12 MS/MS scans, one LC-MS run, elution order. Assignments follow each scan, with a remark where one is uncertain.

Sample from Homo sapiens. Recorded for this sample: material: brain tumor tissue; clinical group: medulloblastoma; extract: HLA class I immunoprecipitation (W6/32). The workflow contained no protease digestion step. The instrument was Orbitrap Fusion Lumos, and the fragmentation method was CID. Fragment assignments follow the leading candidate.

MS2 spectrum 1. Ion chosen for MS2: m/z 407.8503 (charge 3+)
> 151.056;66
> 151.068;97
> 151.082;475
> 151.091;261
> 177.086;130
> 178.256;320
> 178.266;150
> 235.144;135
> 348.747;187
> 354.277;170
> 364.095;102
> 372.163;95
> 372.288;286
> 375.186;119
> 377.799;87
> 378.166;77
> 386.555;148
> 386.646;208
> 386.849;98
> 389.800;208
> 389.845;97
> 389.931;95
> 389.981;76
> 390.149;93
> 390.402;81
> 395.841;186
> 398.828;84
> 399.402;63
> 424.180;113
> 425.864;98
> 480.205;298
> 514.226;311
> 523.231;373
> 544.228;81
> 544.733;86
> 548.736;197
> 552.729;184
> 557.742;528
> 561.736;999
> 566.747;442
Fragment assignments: 177.09 y2+, 235.14 a2+, 375.19 y4+, 424.18 b6++, 480.21 y8++, 514.23 b8-H2O++, 523.23 b8++, 552.73 y9-H2O++, 557.74 b9-H2O++, 561.74 y9++, 566.75 b9++
Peptide: VYM[Oxidation]YHHPTSA
How sure: highly likely, 90%
Mods: oxidation on M3
Mass error: +0.5 ppm
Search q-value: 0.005
Organism: Homo sapiens

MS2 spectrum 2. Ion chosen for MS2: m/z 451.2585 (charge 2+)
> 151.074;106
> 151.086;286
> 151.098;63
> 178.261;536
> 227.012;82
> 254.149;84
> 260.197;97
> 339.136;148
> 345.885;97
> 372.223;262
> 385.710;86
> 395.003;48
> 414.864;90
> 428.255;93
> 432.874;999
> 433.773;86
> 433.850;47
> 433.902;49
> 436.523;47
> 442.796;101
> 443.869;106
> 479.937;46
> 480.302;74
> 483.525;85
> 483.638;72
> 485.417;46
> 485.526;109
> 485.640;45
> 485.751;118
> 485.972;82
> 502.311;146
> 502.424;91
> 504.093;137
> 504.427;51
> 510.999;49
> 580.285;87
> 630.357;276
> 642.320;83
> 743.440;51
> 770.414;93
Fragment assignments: 254.15 b3-H2O+, 260.20 y2+, 372.22 y6++, 385.71 b7++, 630.36 y5+, 642.32 b6+, 743.44 y6+, 770.41 b7+
Peptide: ASLQNQKL
How sure: about even, 40%
Close rivals: ASIGNAQKL - less likely, 30%
Different peptides fit this precursor.

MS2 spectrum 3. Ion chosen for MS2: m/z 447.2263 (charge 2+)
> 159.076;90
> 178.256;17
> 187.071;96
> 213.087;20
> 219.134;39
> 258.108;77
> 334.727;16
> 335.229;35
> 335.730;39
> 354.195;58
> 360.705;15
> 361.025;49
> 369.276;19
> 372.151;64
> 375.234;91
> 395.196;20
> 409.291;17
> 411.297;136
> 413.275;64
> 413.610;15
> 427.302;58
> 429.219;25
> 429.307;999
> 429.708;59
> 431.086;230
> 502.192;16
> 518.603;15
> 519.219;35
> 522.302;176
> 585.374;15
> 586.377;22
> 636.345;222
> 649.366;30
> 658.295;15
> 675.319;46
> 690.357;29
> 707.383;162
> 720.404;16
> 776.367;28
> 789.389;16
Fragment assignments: 159.08 a2+, 187.07 b2+, 219.13 y2+, 258.11 b3+, 354.20 y6++, 372.15 b4+, 375.23 y3+, 502.19 b5-NH3+, 519.22 b5+, 522.30 y4+, 636.35 y5+, 658.30 b6-NH3+, 675.32 b6+, 690.36 y6-NH3+, 707.38 y6+, 776.37 b7+
Peptide: DAANFRTV
How sure: almost certain, 99%
Mods: none
Mass error: -2.5 ppm
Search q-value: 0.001
Organism: Homo sapiens

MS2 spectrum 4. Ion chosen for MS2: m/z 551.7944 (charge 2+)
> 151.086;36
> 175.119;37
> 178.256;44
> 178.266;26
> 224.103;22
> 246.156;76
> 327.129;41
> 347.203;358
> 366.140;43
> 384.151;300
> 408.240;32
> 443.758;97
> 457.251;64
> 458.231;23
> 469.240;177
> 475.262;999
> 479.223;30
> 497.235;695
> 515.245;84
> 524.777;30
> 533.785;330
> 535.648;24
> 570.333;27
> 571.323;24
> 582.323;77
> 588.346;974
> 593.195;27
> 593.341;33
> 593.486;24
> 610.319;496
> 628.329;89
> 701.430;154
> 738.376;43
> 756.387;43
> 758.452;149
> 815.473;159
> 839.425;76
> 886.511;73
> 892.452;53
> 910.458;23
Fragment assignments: 175.12 y1+, 246.16 y2+, 327.13 b4-H2O+, 347.20 y3+, 384.15 b5-H2O+, 408.24 y8++, 443.76 y9++, 457.25 y4-H2O+, 458.23 y4-NH3+, 475.26 y4+, 497.24 b6-H2O+, 515.25 b6+, 570.33 y5-H2O+, 571.32 y5-NH3+, 588.35 y5+, 610.32 b7-H2O+, 628.33 b7+, 701.43 y6+, 738.38 b8-H2O+, 756.39 b8+, 758.45 y7+, 815.47 y8+, 839.43 b9-H2O+, 886.51 y9+, 910.46 b10-H2O+
Peptide: ESAGGLIQTAR
How sure: almost certain, 99%
Mods: none
Mass error: -3.3 ppm
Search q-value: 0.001
Organism: Homo sapiens

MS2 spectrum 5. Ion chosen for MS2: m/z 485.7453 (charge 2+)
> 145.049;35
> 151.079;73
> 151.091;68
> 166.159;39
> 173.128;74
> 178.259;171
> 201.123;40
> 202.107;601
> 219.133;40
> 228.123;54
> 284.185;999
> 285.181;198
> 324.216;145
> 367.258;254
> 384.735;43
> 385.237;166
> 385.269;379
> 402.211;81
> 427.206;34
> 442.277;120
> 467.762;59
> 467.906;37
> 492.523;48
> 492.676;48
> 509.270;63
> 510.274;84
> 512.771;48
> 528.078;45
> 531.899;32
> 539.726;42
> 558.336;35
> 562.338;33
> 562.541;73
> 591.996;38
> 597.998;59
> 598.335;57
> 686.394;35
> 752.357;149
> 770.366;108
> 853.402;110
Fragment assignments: 173.13 a2+, 201.12 b2+, 219.13 y2+, 427.21 b8++, 752.36 b7+, 770.37 y7+, 853.40 b8+
Peptide: SLDEHVATV
How sure: highly likely, 85%
Mods: none
Mass error: -0.7 ppm
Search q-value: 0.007
Organism: Homo sapiens

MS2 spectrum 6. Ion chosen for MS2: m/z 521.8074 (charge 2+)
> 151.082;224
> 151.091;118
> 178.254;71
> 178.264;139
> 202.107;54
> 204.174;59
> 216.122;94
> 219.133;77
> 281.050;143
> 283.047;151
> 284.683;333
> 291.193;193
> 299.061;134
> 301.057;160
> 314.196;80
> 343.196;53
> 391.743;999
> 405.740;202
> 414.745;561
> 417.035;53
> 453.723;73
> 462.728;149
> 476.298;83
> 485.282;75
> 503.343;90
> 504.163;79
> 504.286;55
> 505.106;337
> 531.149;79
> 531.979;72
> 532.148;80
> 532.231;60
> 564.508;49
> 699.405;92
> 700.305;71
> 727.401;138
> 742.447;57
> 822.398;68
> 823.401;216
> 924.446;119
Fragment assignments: -
Peptide: none found

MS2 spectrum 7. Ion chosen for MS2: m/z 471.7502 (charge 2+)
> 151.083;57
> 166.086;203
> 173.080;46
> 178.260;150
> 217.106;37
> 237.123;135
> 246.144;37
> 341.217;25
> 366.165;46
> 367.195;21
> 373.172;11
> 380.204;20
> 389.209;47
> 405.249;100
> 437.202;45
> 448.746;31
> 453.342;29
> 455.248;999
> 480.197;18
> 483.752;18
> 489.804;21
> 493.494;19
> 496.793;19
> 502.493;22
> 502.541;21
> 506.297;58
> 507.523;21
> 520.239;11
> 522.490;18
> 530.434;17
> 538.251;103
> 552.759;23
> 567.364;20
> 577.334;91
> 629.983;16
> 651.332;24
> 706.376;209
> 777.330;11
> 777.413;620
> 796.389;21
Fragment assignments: 166.09 y1+, 237.12 y2+, 366.17 y3+, 373.17 int(TAEA), 380.20 b7-H2O++, 389.21 b7++, 405.25 b3+, 437.20 y4+, 506.30 b4+, 520.24 y5-H2O+, 538.25 y5+, 577.33 b5+, 651.33 y6+, 706.38 b6+, 777.41 b7+, 796.39 y7-H2O+
Peptide: KYLTAEAF
How sure: almost certain, 99%
Mods: none
Mass error: +0.0 ppm
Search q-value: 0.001
Organism: Homo sapiens

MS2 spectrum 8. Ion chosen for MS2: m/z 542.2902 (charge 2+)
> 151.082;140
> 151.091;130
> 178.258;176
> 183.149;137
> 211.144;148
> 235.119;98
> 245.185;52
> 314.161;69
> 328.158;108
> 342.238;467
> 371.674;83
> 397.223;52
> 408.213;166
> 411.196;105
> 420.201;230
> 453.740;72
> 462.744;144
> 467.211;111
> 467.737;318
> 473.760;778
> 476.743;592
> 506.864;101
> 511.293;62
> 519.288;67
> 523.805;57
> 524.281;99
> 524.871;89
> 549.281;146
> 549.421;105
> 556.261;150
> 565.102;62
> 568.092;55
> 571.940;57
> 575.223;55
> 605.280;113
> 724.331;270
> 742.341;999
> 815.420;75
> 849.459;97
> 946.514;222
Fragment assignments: 183.15 int(PL-CO), 211.14 int(PL), 235.12 b2+, 245.19 y2+, 314.16 b3-H2O+, 342.24 y3+, 371.67 b6++, 397.22 int(WPL), 411.20 b7-H2O++, 420.20 b7++, 467.74 b8-H2O++, 473.76 y8++, 476.74 b8++, 556.26 b5+, 605.28 int(PPSHW), 724.33 b6-H2O+, 742.34 b6+, 849.46 y7+, 946.51 y8+
Peptide: HPPSHWPLI
How sure: almost certain, 99%
Mods: none
Mass error: -0.3 ppm
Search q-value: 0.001
Organism: Homo sapiens

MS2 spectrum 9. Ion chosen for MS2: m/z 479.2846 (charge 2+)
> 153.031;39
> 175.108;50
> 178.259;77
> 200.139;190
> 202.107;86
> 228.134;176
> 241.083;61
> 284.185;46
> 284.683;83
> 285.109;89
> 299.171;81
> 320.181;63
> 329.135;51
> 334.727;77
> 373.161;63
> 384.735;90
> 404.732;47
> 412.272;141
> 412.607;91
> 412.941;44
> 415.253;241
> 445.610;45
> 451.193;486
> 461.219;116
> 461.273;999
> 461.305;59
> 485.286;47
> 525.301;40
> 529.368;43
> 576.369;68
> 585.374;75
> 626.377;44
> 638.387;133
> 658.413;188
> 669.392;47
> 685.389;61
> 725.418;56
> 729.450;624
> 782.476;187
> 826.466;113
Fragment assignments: 320.18 y3+, 415.25 y4-H2O+, 525.30 b5+, 638.39 b6+, 725.42 b7+, 826.47 b8+
Peptide: IPVSQISTI
How sure: about even, 45%
Close rivals: KGEPILSTI - less likely, 25%; PNVTILSTL - less likely, 15%
Different peptides fit this precursor.
Probably co-isolated: NLAEKLIGV (2+, m/z 478.79): 175.11 y2+, 228.13 b2+, 299.17 b3+, 529.37 y5+, 658.41 y6+, 669.39 b6+, 729.45 y7+, 782.48 b7+

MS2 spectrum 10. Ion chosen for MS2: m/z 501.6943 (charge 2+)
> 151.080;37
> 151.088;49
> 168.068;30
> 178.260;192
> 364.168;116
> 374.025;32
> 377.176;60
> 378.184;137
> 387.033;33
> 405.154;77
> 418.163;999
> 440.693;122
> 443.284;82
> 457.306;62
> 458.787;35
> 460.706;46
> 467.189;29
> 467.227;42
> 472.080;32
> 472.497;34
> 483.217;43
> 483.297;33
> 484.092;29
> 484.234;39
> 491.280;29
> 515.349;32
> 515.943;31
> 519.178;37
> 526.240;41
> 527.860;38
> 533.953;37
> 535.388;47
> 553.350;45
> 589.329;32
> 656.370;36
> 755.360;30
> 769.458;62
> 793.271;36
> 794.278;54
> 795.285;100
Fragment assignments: -
Peptide: unidentified

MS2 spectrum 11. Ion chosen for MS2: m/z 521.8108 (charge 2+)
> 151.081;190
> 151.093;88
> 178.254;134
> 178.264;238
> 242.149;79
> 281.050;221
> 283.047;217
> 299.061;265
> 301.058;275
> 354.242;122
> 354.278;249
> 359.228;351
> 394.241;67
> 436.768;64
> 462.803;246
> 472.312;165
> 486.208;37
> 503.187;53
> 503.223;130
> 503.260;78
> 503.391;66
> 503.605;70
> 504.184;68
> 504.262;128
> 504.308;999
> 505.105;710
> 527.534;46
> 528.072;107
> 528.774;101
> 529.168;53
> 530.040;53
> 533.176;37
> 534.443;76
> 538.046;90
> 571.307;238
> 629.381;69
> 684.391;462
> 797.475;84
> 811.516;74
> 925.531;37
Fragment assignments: 359.23 y3+, 472.31 y4+, 571.31 b5+, 684.39 b6+, 797.48 b7+, 925.53 b8+
Peptide: SLQELLIQV
How sure: about even, 50%
Close rivals: DIQTLILQV - less likely, 25%; LSQLELLLGG - less likely, 5%
Different peptides fit this precursor.

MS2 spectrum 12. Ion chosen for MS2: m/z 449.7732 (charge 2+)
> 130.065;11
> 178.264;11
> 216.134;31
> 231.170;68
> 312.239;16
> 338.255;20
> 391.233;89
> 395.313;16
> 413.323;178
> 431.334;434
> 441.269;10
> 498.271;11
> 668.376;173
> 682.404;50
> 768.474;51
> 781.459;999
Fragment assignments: 231.17 y2+, 441.27 precursor-NH3++, 498.27 b4+, 668.38 b6+, 781.46 b7+
Peptide: TPWLGLIV
How sure: highly likely, 90%
Mods: none
Mass error: -0.6 ppm
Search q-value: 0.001
Organism: Homo sapiens